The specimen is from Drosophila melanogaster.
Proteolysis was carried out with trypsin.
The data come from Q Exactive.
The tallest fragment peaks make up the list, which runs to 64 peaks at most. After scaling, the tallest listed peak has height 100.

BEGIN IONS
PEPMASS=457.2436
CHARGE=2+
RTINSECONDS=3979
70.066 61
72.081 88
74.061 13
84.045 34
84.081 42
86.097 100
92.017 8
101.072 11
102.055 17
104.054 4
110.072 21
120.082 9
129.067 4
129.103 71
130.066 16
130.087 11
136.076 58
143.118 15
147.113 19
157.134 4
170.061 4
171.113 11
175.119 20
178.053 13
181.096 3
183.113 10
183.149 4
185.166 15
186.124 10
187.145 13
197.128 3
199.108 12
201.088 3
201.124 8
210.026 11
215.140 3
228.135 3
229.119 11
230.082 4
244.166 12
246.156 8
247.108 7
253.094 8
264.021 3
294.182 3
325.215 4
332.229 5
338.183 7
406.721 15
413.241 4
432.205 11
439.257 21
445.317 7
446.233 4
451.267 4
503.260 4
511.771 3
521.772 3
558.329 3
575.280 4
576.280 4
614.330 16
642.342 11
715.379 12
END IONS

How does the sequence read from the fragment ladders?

Precursor (2+) at m/z 457.2436: neutral mass 912.473 Da.

y series read C-terminus first; origin at water plus a proton (19.018):
y1 175.119: +156.101 = R
y2 338.183: +163.064 = Y
y3 451.267: +113.084 = L/I
y4 614.330: +163.063 = Y
y5 715.379: +101.049 = T
Whole peptide (MH+) minus the last y ion: 198.10 = possibly P + T

From these steps alone: [198.10 Da]TYLYR. L stands for leucine or isoleucine, which have the same mass.

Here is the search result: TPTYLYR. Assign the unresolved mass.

198.10 Da is TP, whose residues add up to 198.100.
Whole peptide: calculated 912.471 Da, measured 912.473.

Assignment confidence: 0.99
What each peak is:
  70.066 immonium P
  74.061 a1
  86.097 immonium L/I
  136.076 immonium Y
  171.113 a2
  175.119 y1
  181.096 b2-18
  199.108 b2
  338.183 y2
  406.721 y6^2
  451.267 y3
  614.330 y4
  715.379 y5